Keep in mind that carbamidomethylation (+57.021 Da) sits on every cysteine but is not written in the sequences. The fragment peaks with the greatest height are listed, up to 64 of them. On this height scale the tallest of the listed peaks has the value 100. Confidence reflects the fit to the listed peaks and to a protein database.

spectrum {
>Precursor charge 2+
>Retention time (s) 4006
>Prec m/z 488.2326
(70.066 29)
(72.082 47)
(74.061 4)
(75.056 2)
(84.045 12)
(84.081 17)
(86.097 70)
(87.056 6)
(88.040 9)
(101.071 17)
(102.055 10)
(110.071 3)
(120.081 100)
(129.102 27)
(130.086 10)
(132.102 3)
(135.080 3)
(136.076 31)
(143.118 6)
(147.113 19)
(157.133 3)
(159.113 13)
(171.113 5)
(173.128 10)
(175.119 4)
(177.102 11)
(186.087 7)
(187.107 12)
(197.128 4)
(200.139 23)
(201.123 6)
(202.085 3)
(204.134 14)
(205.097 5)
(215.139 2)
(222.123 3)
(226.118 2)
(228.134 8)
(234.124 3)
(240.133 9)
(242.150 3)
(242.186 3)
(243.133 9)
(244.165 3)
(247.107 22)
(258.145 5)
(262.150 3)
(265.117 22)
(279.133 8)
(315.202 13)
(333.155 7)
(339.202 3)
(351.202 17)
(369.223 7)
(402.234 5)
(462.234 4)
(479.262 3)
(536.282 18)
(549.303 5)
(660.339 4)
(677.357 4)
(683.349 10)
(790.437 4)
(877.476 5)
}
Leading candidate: EYFGQFGK
Est. probability: 99%
Modifications: none
Monoisotopic mass: 974.4498 Da
Bonds covered: 6 of 7
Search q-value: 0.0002
Protein match: Heterogeneous nuclear ribonucleoprotein A1a isoform X1 (hnrnpa1a, A0A8M9QHJ0)
Position in protein: 147-154
Organism: Danio rerio
Observed mass: 974.451 Da
Residues whose order the peaks leave open: E1-Y2
Peak assignments: 84.045 [immonium E-H2O] | 84.081 [immonium K-NH3] | 101.071 [immonium Q] | 102.055 [a(1)] | 120.081 [immonium F] | 129.102 [y(1)-H2O] | 130.086 [y(1)-NH3] | 136.076 [immonium Y] | 147.113 [y(1)] | 187.107 [y(2)-NH3] | 204.134 [y(2)] | 240.133 [y(4)++] | 265.117 [a(2)] | 333.155 [internal FGQ] | 351.202 [y(3)] | 462.234 [y(4)-NH3] | 479.262 [y(4)] | 536.282 [y(5)] | 683.349 [y(6)]
Probable second peptide in the scan: VSLQFSPAK/2 at m/z 488.78, with 315.202 [y(3)] | 402.234 [y(4)] | 549.303 [y(5)] | 677.357 [y(6)] | 877.476 [y(8)]

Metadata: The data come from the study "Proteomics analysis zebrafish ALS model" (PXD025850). In terms of species, the sample is from Danio rerio. Larvae lysed, TCA/acetone precipitation, urea, DTT reduction, iodoacetamide alkylation, trypsin digestion, C18 ZipTip cleanup; Easy-nLC II nanoLC on C18 column coupled to Q Exactive, data-dependent top17, 140 min gradient. Sample details: material: whole larvae; time: 6 days post fertilization. Enzyme used for proteolysis: trypsin. The measurements were made on Q Exactive.